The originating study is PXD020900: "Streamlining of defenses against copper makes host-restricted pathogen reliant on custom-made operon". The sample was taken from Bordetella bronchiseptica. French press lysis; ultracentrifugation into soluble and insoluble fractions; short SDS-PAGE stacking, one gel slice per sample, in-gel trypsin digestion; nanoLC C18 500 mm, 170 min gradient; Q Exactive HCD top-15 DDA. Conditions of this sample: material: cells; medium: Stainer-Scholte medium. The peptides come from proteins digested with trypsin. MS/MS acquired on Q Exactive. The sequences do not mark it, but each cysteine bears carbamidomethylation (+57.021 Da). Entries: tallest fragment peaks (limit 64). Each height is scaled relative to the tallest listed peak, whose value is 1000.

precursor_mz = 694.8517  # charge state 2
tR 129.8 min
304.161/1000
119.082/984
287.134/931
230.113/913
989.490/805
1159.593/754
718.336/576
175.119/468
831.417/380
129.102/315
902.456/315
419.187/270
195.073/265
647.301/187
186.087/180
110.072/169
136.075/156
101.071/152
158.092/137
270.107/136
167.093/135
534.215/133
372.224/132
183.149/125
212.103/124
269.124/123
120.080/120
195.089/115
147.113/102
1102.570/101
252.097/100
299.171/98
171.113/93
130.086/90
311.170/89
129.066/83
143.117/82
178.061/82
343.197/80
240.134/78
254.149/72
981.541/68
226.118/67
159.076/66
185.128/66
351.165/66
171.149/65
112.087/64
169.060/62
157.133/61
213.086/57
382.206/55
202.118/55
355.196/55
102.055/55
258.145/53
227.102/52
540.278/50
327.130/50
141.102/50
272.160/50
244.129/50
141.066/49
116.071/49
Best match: TQGLSAIAIDDER (very strong)
Mods: none; Molecular formula: C57H97N17O23; Monoisotopic mass: 1387.6943 Da; Error: -3.9 ppm; Intensity explained: 71%; Bonds covered: 11 of 12; Protein match: D-amino-acid transaminase (L490_5025, A0ABR4RG62); Residues: 135-147; Neutral mass: 1387.689 Da; Order not shown by the fragments: T1-Q2
Marked peaks: y1 = 175.119; y2 = 304.161; y3 = 419.187; y4 = 534.215; y5 = 647.301; y6 = 718.336; y7 = 831.417; y8 = 902.456; y9 = 989.490; y10 = 1102.570; y11 = 1159.593; b2 = 230.113; b3 = 287.134; y1-NH3 = 158.092; b2-H2O = 212.103; b2-NH3 = 213.086; b3-H2O = 269.124; b3-NH3 = 270.107; b4-H2O = 382.206; b6-H2O = 540.278; a2 = 202.118; int. SA-H2O = 141.066; int. GL-CO = 143.117; int. AI-CO = 157.133; int. SA = 159.076; int. GL = 171.113; int. AI = 185.128; int. QG = 186.087; int. GLS-H2O = 240.134; int. LSA-H2O = 254.149; int. GLS = 258.145; int. LSA = 272.160; int. QGL = 299.171; int. SAIA = 343.197; Q immonium = 101.071; E immonium = 102.055; R-NH3 immonium = 112.087